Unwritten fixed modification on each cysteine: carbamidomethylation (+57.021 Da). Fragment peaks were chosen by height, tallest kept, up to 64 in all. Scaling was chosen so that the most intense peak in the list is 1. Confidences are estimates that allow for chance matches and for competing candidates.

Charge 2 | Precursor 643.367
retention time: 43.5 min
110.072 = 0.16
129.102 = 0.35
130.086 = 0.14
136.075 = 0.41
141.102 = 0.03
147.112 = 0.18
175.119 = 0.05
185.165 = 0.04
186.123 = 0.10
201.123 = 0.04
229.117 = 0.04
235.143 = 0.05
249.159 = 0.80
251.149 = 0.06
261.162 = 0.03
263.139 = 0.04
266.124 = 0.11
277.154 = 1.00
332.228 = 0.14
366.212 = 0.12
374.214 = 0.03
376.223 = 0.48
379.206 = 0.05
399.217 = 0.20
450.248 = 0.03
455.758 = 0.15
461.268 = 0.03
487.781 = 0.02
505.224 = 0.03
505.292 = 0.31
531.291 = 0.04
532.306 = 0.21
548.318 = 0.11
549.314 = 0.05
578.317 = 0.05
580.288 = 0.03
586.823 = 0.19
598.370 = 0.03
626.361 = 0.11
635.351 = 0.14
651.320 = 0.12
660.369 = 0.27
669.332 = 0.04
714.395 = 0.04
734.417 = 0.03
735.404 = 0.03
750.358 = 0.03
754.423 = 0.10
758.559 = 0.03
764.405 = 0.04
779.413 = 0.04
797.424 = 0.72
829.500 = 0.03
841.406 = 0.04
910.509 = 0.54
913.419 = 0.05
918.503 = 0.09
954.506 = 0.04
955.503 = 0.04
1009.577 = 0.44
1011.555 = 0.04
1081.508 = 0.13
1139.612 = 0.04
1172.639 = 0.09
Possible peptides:
  IYVIHQAEGKK	99%
Formula: C59H96N16O16
Cleavages seen: 9 of 10
Precursor neutral mass: 1284.719 Da
Order taken from the database: G9-K10
Fragment assignments:
277.154: b2
249.159: a2
797.424: y7
910.509: y8
376.223: b3
1009.577: y9
136.075: imm(Y)
129.102: y1-H2O
505.292: y9²⁺
660.369: y6
532.306: y5
399.217: y7²⁺
586.823: y10²⁺
147.112: y1
110.072: imm(H)
455.758: y8²⁺
130.086: y1-NH3
332.228: y3
266.124: HQ internal
626.361: b5
186.123: GK internal
754.423: b6
1172.639: y10
251.149: IH internal
379.206: IHQ internal
235.143: YV-CO internal
955.503: b8 isotope
263.139: YV internal
779.413: y7-H2O
1139.612: b10
954.506: b8
461.268: y4
598.370: a5
450.248: IHQA internal

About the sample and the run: Organism of origin: Homo sapiens. Tandem mass spectra were obtained by HCD.